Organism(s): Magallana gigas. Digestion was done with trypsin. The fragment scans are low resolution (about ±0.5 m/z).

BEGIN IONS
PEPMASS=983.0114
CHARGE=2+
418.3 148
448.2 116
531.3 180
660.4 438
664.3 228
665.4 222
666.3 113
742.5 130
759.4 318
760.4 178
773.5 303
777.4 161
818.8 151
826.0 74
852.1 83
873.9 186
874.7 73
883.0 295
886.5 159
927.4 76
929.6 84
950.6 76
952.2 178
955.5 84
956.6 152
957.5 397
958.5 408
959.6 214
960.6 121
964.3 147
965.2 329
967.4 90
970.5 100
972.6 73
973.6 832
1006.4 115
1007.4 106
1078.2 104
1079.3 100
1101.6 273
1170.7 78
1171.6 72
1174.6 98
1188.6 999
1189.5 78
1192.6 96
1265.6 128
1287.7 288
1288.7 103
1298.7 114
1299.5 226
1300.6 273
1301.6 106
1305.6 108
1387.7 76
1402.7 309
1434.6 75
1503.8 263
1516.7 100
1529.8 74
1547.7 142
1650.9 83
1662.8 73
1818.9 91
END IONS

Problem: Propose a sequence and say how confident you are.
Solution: TVNFTDVSQSLLEIDGVK (99%)

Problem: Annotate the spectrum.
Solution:
418.3 y4
531.3 y5
660.4 y6
759.4 b7-18
773.5 y7
777.4 b7
826.0 y15^2
873.9 y16-18^2
883.0 y16^2
886.5 y8
955.5 y9-18
956.6 y9-17
973.6 y9
1101.6 y10
1170.7 y11-18
1174.6 b11-18
1188.6 y11
1189.5 y11 isotope
1192.6 b11
1287.7 y12 or b12-18
1305.6 b12
1402.7 y13
1434.6 b13
1503.8 y14
1529.8 b14-18
1547.7 b14
1650.9 y15
1662.8 b15
1818.9 b17